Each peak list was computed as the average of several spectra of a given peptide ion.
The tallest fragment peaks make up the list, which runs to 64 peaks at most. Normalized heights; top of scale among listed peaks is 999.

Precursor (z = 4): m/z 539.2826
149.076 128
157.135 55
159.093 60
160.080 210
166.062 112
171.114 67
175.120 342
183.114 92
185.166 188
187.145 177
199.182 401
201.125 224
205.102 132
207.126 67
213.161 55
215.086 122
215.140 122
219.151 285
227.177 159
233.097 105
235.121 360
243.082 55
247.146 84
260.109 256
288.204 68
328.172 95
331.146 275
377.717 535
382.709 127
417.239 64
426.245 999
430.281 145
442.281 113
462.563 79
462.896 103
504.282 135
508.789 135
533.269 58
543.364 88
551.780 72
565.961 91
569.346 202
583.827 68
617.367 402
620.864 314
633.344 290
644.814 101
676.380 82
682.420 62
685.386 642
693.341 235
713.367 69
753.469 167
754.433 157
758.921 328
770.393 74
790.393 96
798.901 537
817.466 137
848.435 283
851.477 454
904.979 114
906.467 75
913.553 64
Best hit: MTILVGNSGDRSNEHIAALR
Estimated confidence: almost certain
Source protein: TDP-N-acetylfucosamine:lipid II N-acetylfucosaminyltransferase (wecF, P56258)
Location: 184-203
Protein's organism: Escherichia coli
Peak annotations: y1+ (175.120), y2+ (288.204), y4+ (430.281), y5+ (543.364), y10++ (583.827), y13++ (713.367), y14++ (770.393), y15++ (798.901), y16++ (848.435), y16+++ (565.961), y17++ (904.979), b2+ (233.097), y15-NH3++ (790.393), b2-H2O+ (215.086), b3-H2O+ (328.172), a2+ (205.102)

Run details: The sample material stems from Escherichia coli. Note that fragmentation was by HCD.